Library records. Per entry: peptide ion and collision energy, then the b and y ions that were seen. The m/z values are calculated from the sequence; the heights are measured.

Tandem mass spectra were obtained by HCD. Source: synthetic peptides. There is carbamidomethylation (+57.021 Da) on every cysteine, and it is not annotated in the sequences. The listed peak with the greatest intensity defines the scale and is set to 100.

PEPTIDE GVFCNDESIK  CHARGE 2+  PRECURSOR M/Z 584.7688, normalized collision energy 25
147.113	6	y1
157.097	13	b2
260.197	2	y2
304.166	6	b3
347.229	4	y3
433.190	7	y7^2
464.196	1	b4
476.271	4	y4
506.724	100	y8^2
556.258	2	y9^2
578.239	1	b5
591.298	4	y5
693.266	1	b6
705.341	25	y6
822.309	1	b7
865.372	37	y7
909.341	1	b8
1012.440	38	y8
1022.425	1	b9

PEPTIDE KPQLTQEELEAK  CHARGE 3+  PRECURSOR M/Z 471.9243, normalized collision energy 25
147.113	12	y1
177.610	1	b3^2
218.150	59	y2
226.155	30	b2
230.642	6	y4^2
234.152	2	b4^2
284.676	15	b5^2
295.163	2	y5^2
347.193	34	y3
348.706	8	b6^2
354.214	34	b3
359.685	2	y6^2
413.227	14	b7^2
423.714	7	y7^2
460.277	85	y4
467.298	76	b4
474.238	7	y8^2
477.748	7	b8^2
530.780	1	y9^2
534.290	1	b9^2
568.345	62	b5
589.319	83	y5
594.809	1	y10^2
598.812	1	b10^2
634.330	2	b11^2
643.335	1	y11^2
696.404	41	b6
718.362	100	y6
825.446	16	b7
846.420	14	y7
947.468	1	y8
954.489	7	b8
1067.573	1	b9

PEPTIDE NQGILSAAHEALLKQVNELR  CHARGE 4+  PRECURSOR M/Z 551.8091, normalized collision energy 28
175.119	4	y1
243.109	40	b2
288.203	16	y2
300.130	10	b3
379.711	5	y6^2
413.214	3	b4
443.759	6	y7^2
483.944	8	y12^3
500.301	4	y8^2
507.623	8	y13^3
526.298	2	b5
531.289	30	y4
531.302	30	y14^3
556.843	2	y9^2
560.313	63	y15^3
592.362	15	y10^2
598.007	100	y16^3
630.357	20	y5
635.702	17	y17^3
654.709	94	y18^3
656.883	14	y11^2
725.412	16	y12^2
758.416	21	y6
760.931	16	y13^2
796.449	18	y14^2
839.965	55	y15^2
886.510	8	y7
896.507	36	y16^2
999.595	1	y8

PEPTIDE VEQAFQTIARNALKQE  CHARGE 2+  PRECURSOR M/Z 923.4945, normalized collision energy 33
148.060	3	y1
229.118	58	b2
276.119	38	y2
357.177	100	b3
404.214	65	y3
428.214	57	b4
517.298	11	y4
572.809	5	b10^2
575.282	16	b5
588.335	3	y5
629.831	7	b11^2
636.357	4	y11^2
665.349	14	b12^2
702.378	4	y6
703.341	5	b6
709.891	7	y12^2
721.891	2	b13^2
745.410	6	y13^2
785.939	1	b14^2
804.389	3	b7
809.439	10	y14^2
849.968	39	b15^2
858.479	21	y7
873.960	4	y15^2
929.516	45	y8
1042.600	30	y9
1143.648	77	y10
1258.654	9	b11
1271.707	57	y11
1329.691	21	b12
1418.775	51	y12
1442.775	46	b13
1489.812	32	y13
1570.870	28	b14
1617.871	6	y14

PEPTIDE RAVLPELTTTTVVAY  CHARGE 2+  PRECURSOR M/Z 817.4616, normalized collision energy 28
182.081	87	y1
228.146	5	b2
253.118	100	y2
327.214	15	b3
352.187	46	y3
390.242	9	b7^2
440.298	98	b4
440.766	38	b8^2
451.255	6	y4
491.290	39	b9^2
537.351	2	b5
541.814	16	b10^2
592.338	34	b11^2
641.872	47	b12^2
653.350	1	y6
666.393	19	b6
691.406	63	b13^2
726.925	35	b14^2
779.477	38	b7
880.525	35	b8
981.573	21	b9
1082.620	19	b10
1183.668	34	b11
1194.625	3	y11
1282.737	92	b12
1381.805	33	b13
1406.778	9	y13
1452.842	6	b14
1477.815	1	y14

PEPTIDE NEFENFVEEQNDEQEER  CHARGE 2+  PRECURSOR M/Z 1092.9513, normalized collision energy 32
175.119	16	y1
244.093	54	b2
304.162	20	y2
391.161	66	b3
433.204	10	y3
520.204	14	b4
561.263	20	y4
634.247	7	b5
690.305	28	y5
781.315	23	b6
805.332	12	y6
919.375	34	y7
1047.434	33	y8
1176.476	50	y9
1305.519	100	y10
1404.587	66	y11
1551.656	22	y12
1665.699	23	y13
1794.741	10	y14

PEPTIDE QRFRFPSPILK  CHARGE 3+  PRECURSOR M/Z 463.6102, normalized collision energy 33
147.113	36	y1
260.197	12	y2
285.167	2	b2
294.672	6	b4^2
368.206	5	b5^2
416.732	1	b6^2
460.248	75	b7^2
470.334	3	y4
508.775	14	b8^2
552.832	1	y9^2
565.317	100	b9^2
588.336	1	b4
621.859	33	b10^2
654.419	3	y6
1016.542	2	b8
1129.626	2	b9

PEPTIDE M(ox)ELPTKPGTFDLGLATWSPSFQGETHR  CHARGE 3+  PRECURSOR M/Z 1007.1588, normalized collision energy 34
175.119	30	y1
277.085	54	b2
390.169	66	b3
413.226	14	y3
529.754	37	y9^2
573.270	12	y10^2
599.290	21	y5
702.347	13	b13^2
727.348	11	y6
961.449	16	y8
1058.501	100	y9
1145.533	64	y10
1315.654	14	y24^2
1331.613	37	y11
1432.660	27	y12
1503.698	18	y13

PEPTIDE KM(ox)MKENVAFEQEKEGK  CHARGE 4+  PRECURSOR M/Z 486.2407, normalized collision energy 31
147.113	27	y1
204.134	48	y2
231.140	7	y4^2
276.138	6	b2
283.143	4	y7^3
332.661	6	b5^2
333.177	21	y3
359.690	7	y6^2
389.683	9	b6^2
407.178	13	b3
424.211	16	y7^2
439.217	15	b7^2
461.272	29	y4
474.736	23	b8^2
497.746	61	y8^2
512.595	5	y13^3
533.264	100	y9^2
535.273	11	b4
548.270	23	b9^2
556.275	14	y14^3
580.276	8	b14^3
582.798	18	y10^2
590.314	38	y5
599.283	9	b15^3
605.287	36	y15^3
612.791	13	b10^2
639.820	8	y11^2
664.316	4	b5
676.820	4	b11^2
704.341	6	y12^2
718.373	23	y6
741.342	5	b12^2
768.389	5	y13^2
778.359	5	b6
847.416	26	y7
948.464	4	b8
994.484	10	y8
1065.521	7	y9